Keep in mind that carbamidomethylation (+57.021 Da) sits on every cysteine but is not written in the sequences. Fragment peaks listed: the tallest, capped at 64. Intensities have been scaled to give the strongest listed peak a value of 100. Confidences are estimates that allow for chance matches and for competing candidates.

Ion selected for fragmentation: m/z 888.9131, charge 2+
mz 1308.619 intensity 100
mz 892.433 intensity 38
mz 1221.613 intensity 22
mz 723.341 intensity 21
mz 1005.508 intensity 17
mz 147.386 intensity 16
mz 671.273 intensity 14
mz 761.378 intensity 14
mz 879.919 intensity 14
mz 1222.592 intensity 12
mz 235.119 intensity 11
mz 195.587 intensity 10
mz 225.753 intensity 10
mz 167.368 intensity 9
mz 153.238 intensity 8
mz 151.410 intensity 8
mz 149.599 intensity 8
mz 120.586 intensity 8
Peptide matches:
1. TETHSDTIMSGVGSAQR, very likely
Mods: none; Calculated mass: 1775.8108 Da; Precursor mass error: +0.5 ppm; Share of listed intensity explained: 70%; Bond coverage: 7 of 16
Fragment annotation: y8 at 761.378, y9 at 892.433, y10 at 1005.508, y12 at 1221.613, y13 at 1308.619, y14++ at 723.341, b6 at 671.273, prec-H2O++ at 879.919

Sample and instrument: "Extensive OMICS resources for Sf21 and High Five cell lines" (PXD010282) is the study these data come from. Species listed for the study: Spodoptera frugiperda and Trichoplusia ni. Sample conditions: strain: High Five; material: cells; extract: tryptic peptides, high pH reversed-phase prefractionated; method: MaxQuant Andromeda peak list, HCD FTMS. Digestion of the proteins employed trypsin. Note that fragments of known charge are reported as if singly charged.